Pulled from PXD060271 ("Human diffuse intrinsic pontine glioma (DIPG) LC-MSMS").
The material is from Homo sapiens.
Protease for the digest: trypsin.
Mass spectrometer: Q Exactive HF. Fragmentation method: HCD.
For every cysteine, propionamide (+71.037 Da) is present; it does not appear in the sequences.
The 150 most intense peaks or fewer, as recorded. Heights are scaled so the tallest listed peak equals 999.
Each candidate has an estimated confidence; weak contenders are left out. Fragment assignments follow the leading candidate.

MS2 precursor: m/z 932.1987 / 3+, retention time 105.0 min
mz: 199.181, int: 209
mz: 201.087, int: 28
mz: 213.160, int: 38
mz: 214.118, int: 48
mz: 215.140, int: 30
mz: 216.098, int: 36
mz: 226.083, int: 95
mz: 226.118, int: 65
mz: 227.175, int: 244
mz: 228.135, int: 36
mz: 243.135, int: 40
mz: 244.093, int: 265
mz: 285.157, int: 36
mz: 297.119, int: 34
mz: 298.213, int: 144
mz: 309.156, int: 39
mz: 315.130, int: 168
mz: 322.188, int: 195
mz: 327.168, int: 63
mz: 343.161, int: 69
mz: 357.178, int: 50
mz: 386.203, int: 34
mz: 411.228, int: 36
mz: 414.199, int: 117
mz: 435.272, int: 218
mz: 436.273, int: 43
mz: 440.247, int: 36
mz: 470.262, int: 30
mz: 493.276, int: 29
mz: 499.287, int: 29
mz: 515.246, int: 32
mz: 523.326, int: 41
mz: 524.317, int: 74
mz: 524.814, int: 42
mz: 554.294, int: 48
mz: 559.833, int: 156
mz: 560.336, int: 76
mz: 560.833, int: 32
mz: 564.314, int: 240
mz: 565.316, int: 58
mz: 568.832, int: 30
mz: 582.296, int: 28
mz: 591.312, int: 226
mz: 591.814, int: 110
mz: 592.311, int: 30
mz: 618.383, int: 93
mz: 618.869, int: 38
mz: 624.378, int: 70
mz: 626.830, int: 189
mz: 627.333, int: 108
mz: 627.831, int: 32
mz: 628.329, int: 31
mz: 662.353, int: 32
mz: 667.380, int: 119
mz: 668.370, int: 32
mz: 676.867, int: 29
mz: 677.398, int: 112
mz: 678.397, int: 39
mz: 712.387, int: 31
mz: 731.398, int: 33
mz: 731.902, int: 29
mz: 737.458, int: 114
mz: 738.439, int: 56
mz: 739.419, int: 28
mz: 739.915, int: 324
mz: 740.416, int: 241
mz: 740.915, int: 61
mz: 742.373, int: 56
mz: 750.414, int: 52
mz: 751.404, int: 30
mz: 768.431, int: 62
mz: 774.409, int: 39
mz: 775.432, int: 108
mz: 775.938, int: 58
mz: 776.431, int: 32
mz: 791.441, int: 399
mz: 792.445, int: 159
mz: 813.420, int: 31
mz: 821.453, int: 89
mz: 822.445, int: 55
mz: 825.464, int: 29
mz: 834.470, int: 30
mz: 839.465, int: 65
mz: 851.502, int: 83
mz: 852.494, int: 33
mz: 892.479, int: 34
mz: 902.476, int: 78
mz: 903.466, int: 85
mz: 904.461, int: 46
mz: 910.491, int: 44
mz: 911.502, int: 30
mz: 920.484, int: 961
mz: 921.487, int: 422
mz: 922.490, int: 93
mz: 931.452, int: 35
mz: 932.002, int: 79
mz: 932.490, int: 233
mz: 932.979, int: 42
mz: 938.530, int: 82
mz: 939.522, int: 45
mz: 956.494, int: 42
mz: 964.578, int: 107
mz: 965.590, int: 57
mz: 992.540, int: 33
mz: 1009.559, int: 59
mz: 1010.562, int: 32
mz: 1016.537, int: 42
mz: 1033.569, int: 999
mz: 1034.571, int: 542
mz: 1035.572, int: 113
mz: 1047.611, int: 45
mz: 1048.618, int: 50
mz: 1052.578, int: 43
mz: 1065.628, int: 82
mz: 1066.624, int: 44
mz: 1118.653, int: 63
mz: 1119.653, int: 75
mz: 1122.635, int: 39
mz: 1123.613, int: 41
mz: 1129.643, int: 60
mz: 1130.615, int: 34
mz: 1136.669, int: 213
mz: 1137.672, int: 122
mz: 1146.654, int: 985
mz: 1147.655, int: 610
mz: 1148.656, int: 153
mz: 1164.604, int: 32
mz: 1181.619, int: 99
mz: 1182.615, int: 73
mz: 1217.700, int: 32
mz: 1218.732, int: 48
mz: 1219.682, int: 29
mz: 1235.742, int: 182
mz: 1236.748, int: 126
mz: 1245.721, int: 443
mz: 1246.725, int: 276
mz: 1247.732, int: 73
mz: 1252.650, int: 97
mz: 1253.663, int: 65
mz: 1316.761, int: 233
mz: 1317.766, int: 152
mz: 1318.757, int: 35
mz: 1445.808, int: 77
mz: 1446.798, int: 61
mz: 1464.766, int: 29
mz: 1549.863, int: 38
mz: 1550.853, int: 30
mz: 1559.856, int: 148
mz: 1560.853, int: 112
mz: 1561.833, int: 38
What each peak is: 1033.569 = y8; 1146.654 = y9; 920.484 = y7; 1147.655 = y9 iso1; 1034.571 = y8 iso1; 1245.721 = y10; 921.487 = y7 iso1; 791.441 = y6; 1246.725 = y10 iso1; 244.093 = internal NE; 227.175 = b2; 564.314 = y4; 1316.761 = y11; 435.272 = y3; 1136.669 = b11; 199.181 = a2; 322.188 = y2; 1235.742 = b12; 315.130 = internal NEA; 792.445 = y6 iso1; 1148.656 = y9 iso2; 1317.766 = y11 iso1; 1559.856 = y13; 298.213 = b3; 1236.748 = b12 iso1; 1137.672 = b11 iso1; 667.380 = internal PQTLNL; 414.199 = internal AVNE; 737.458 = b7; 1035.572 = y8 iso2; 1560.853 = y13 iso1; 677.398 = y5; 964.578 = b9; 226.083 = internal NE-H2O; 922.490 = y7 iso2; 821.453 = y14-NH3++; 903.466 = y7-NH3; 851.502 = b8; 1065.628 = b10; 902.476 = y7-H2O; 1445.808 = y12; 1119.653 = b11-NH3; 1247.732 = y10 iso2; 624.378 = b6; 343.161 = internal VNE; 226.118 = internal PQ; 327.168 = internal PQT; 1118.653 = b11-H2O; 565.316 = y4 iso1; 357.178 = internal IEN; 214.118 = internal VN; 554.294 = internal PQTLN; 1066.624 = b10 iso1; 436.273 = y3 iso1; 1016.537 = y8-NH3; 523.326 = b5; 243.135 = internal IE; 774.409 = y6-NH3; 678.397 = y5 iso1; 309.156 = internal PQT-H2O; 213.160 = internal VL; 1549.863 = b15; 228.135 = internal LN; 285.157 = internal AVN; 216.098 = internal NE-CO; 297.119 = internal NEA-H2O; 386.203 = internal TAVN; 215.140 = internal TL; 470.262 = internal LIEN; 1550.853 = b15 iso1; 834.470 = b8-NH3; 201.087 = internal EA
Top hit: LIAPQTLNLTAVNEAVLIENLEIFR
Assignment confidence: 99%
Chemical formula: C127H212N32O38; Matched intensity: 71%; Backbone bonds with an ion: 21 of 24; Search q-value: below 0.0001; Observed mass: 2793.574 Da; Residues whose order the peaks leave open: P4-Q5, F24-R25